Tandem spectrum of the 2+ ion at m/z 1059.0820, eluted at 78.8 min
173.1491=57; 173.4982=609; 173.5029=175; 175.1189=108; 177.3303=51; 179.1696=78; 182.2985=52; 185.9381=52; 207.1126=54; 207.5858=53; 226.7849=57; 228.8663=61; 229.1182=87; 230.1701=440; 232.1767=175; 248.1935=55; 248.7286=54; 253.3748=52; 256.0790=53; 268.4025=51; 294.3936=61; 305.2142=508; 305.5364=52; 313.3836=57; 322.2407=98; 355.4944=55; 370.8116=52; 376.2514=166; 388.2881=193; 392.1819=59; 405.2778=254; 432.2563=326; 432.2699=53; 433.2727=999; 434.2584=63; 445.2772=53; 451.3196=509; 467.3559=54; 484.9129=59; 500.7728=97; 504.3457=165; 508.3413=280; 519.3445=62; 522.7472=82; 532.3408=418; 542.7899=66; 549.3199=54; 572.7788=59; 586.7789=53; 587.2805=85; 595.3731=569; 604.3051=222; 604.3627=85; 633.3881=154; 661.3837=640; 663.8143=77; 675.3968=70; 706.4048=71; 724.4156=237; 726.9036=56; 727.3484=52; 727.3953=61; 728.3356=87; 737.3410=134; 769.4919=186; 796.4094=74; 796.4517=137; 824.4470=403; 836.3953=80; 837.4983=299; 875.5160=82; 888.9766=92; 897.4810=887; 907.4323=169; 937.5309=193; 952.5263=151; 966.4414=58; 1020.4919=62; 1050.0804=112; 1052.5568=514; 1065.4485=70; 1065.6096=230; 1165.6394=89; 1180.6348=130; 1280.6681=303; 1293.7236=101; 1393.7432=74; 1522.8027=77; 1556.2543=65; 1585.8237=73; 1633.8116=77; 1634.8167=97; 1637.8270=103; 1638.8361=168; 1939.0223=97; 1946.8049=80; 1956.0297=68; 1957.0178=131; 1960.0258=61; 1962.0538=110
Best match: [TMTpro]-QVEYLDLDLESGK[TMTpro] - 99%
Molecular formula: C82[13C]14H155N17[15N]4O31
Calculated monoisotopic mass: 2116.1549 Da
Bonds covered: 12 of 12
Precursor neutral mass: 2116.149 Da
Peaks accounted for:
mz,ion
451.32,y1 +K[TMTpro]
508.34,y2 +G
595.37,y3 +S
724.42,y4 +E
837.50,y5 +L
952.53,y6 +D
1065.61,y7 +L
1180.63,y8 +D
1293.72,y9 +L
1585.82,y11 +EY
433.27,b1 +[TMTpro]-Q
532.34,b2 +V
661.38,b3 +E
824.45,b4 +Y
937.53,b5 +L
1052.56,b6 +D
1165.64,b7 +L
1280.67,b8 +D
1393.74,b9 +L
1522.80,b10 +E
706.40,y4-H2O
405.28,a1
504.35,a2
633.39,a3
796.45,a4
1050.08,precursor-H2O^2
229.12,int. VE
392.18,int. VEY
305.21,intact tag

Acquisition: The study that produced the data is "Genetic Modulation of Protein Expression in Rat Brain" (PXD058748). The sample was prepared from Rattus norvegicus. Conditions of this sample: material: whole brain. Protein cleavage by trypsin. MS/MS on Orbitrap Fusion, fragmentation by HCD.